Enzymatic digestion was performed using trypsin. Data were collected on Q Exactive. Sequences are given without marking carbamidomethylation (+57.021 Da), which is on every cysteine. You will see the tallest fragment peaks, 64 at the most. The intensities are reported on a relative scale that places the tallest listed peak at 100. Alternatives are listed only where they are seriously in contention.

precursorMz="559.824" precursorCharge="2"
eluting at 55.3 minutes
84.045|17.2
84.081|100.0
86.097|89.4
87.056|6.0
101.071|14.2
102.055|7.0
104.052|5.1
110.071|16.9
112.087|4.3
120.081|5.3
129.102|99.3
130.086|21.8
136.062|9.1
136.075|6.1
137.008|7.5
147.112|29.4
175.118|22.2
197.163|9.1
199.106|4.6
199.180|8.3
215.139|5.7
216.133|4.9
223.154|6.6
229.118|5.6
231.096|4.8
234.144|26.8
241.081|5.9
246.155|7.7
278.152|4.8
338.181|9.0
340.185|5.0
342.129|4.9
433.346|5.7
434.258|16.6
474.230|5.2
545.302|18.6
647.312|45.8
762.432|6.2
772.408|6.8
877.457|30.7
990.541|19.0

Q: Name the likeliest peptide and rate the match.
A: KLDSQISLSK
Confidence in the match: 99%

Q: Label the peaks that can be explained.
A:
m/z 84.081: imm. K-NH3
m/z 129.102: y1-H2O
m/z 86.097: imm. L/I
m/z 877.457: y8
m/z 147.112: y1
m/z 234.144: y2
m/z 130.086: y1-NH3
m/z 990.541: y9
m/z 84.045: imm. Q-NH3
m/z 434.258: y4
m/z 101.071: imm. Q
m/z 762.432: y7
m/z 340.185: b3-NH3
m/z 216.133: y2-H2O

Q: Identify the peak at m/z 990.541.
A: Peak at m/z 990.541, assigned y9: the last 9 residues (LDSQISLSK), charge 1+.

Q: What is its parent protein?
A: LysM and putative peptidoglycan-binding domain-containing protein 1 (Lysmd1, Q5HZA4, Rattus norvegicus), residues 160 to 169; number of other genes with the same peptide: 2.